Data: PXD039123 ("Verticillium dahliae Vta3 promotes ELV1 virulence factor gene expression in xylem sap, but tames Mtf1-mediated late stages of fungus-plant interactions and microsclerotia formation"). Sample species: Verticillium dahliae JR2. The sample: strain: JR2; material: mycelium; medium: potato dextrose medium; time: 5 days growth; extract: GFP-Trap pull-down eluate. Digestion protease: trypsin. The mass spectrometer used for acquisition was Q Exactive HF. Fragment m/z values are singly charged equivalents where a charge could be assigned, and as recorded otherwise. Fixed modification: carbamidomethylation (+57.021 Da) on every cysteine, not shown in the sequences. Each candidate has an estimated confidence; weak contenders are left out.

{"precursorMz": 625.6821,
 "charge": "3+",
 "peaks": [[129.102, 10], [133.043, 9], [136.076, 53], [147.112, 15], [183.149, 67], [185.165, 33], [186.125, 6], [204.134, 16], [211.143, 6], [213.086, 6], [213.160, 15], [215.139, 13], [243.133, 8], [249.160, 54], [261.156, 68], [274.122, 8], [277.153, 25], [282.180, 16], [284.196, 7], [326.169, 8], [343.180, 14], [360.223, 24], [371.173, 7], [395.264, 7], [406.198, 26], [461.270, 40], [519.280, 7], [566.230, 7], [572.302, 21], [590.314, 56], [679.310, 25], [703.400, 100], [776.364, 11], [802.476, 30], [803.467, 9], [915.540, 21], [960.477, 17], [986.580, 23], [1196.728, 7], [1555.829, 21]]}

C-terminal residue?
Lysine, i.e. K.

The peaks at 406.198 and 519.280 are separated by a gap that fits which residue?
Delta = 113.082; match: leucine or isoleucine (L/I) (residue mass 113.084).

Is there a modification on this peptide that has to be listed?
No modification to report.

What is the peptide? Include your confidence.
* LYELCPIALVLETVGGK: very high, 99%

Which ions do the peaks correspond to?
y1+ (147.112) | y2+ (204.134) | y3+ (261.156) | y4+ (360.223) | y5+ (461.270) | y6+ (590.314) | y7+ (703.400) | y8+ (802.476) | y9+ (915.540) | y10+ (986.580) | y12+ (1196.728) | b2+ (277.153) | b3+ (406.198) | b4+ (519.280) | b5+ (679.310) | b6+ (776.364) | b8+ (960.477) | y1-H2O+ (129.102) | y2-H2O+ (186.125) | y6-H2O+ (572.302) | a2+ (249.160) | int PI-CO (183.149) | int LV-CO (185.165) | int PI (211.143) | int LV (213.160) | int EL-CO (215.139) | int EL (243.133) | int LC (274.122) | int PIA (282.180) | int ALV (284.196) | int LCP (371.173) | int PIAL (395.264) | int YELC (566.230) | imm(C(cam)) (133.043) | imm(Y) (136.076)

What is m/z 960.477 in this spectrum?
The peak at m/z 960.477 is the ion b8+, which here means the first 8 residues (LYELCPIA), charge 1+.

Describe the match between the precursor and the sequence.
Error +1.1 ppm vs. calculated m/z 625.6814.

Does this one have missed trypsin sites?
Missed cleavages: none.

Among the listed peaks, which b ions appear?
b2, b3, b4, b5, b6 and b8.